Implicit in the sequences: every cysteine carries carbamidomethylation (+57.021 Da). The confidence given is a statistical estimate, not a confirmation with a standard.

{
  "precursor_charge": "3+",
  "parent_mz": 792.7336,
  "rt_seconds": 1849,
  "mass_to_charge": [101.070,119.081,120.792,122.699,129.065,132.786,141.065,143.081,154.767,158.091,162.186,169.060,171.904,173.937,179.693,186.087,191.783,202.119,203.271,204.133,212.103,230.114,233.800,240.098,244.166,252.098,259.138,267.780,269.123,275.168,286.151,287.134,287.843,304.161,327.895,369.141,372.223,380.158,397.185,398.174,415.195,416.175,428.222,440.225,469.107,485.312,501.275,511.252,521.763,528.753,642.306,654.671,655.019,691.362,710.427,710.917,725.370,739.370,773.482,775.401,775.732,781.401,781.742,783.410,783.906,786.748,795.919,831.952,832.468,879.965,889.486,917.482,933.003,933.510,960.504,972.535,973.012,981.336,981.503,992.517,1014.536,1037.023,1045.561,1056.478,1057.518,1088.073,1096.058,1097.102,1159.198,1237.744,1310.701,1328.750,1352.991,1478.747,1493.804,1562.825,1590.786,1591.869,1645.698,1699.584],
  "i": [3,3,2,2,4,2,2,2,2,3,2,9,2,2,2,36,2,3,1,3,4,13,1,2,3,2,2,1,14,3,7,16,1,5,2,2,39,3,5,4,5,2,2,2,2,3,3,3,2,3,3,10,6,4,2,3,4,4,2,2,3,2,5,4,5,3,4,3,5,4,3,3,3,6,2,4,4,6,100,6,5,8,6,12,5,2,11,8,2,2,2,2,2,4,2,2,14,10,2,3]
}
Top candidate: GQTQPSDQDTLVQRAEHIPAGK
Probability: 90%
Formula: C99H162N32O36; Monoisotopic mass: 2375.1829 Da; Matched intensity: 53%; Bond coverage: 8 of 21; Protein's organism: Homo sapiens; Stretches of unproven order: G1-Q2, P5-D7, Q8-H17, G21-K22
Peak annotations:
981.50	y18^2
372.22	y4
186.09	b2
287.13	b3
269.12	b3-H2O
230.11	internal-QT
1096.06	y20^2
169.06	b2-NH3
1037.02	y19-NH3^2
397.19	b4-H2O
415.20	b4
398.17	b4-NH3
212.10	internal-QT-H2O
129.07	internal-AG
101.07	Q immonium
204.13	y2
485.31	y5
158.09	a2
831.95	y15^2
202.12	internal-QT-CO
275.17	y3
259.14	a3

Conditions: The origin of the sample is Homo sapiens. These are HCD spectra.